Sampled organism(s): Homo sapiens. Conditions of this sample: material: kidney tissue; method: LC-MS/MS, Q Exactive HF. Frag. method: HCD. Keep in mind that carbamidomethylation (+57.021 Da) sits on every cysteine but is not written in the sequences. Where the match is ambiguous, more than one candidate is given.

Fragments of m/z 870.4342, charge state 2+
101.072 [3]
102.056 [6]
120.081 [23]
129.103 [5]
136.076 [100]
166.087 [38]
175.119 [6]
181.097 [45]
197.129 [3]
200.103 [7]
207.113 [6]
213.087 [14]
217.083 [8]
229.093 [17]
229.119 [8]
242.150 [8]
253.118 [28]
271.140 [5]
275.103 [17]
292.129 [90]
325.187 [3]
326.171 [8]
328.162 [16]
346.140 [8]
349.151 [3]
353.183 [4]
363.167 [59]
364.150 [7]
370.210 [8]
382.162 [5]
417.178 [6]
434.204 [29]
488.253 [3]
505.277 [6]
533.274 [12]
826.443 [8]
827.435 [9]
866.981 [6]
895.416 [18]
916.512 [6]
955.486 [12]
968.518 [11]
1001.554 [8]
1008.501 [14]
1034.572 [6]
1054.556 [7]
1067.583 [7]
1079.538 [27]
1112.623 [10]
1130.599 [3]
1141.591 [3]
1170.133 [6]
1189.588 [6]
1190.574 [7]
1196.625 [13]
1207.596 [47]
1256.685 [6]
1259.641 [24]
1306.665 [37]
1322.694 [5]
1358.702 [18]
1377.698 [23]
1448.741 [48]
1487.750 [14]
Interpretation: YQAAVQALREEVESF
Assignment confidence: 0.99
Chemical formula: C77H118N20O26
Calculated monoisotopic mass: 1738.8526 Da
Error: +0.7 ppm
Share of listed intensity explained: 76%
Protein's organism: Homo sapiens
Neutral mass: 1738.854 Da
Residues whose order the peaks leave open: Y1-Q2
Explained peaks:
101.072 [3] = immonium Q
102.056 [6] = immonium E
120.081 [23] = immonium F
129.103 [5] = none
136.076 [100] = immonium Y
166.087 [38] = y1
175.119 [6] = none
181.097 [45] = none
197.129 [3] = none
200.103 [7] = QA internal
207.113 [6] = none
213.087 [14] = none
217.083 [8] = ES internal
229.093 [17] = none
229.119 [8] = EV internal
242.150 [8] = AAV internal
253.118 [28] = y2
271.140 [5] = QAA internal
275.103 [17] = b2-NH3
292.129 [90] = b2
325.187 [3] = none
326.171 [8] = none
328.162 [16] = none
346.140 [8] = b3-NH3
349.151 [3] = none
353.183 [4] = none
363.167 [59] = b3
364.150 [7] = y3-H2O
370.210 [8] = QAAV internal
382.162 [5] = y3
417.178 [6] = b4-NH3
434.204 [29] = b4
488.253 [3] = none
505.277 [6] = a5
533.274 [12] = b5
826.443 [8] = none
827.435 [9] = b8-H2O
866.981 [6] = none
895.416 [18] = y7
916.512 [6] = none
955.486 [12] = none
968.518 [11] = none
1001.554 [8] = b9
1008.501 [14] = y8
1034.572 [6] = none
1054.556 [7] = none
1067.583 [7] = none
1079.538 [27] = y9
1112.623 [10] = none
1130.599 [3] = b10
1141.591 [3] = none
1170.133 [6] = none
1189.588 [6] = y10-H2O
1190.574 [7] = y10-NH3
1196.625 [13] = none
1207.596 [47] = y10
1256.685 [6] = none
1259.641 [24] = b11
1306.665 [37] = y11
1322.694 [5] = none
1358.702 [18] = b12
1377.698 [23] = y12
1448.741 [48] = y13
1487.750 [14] = b13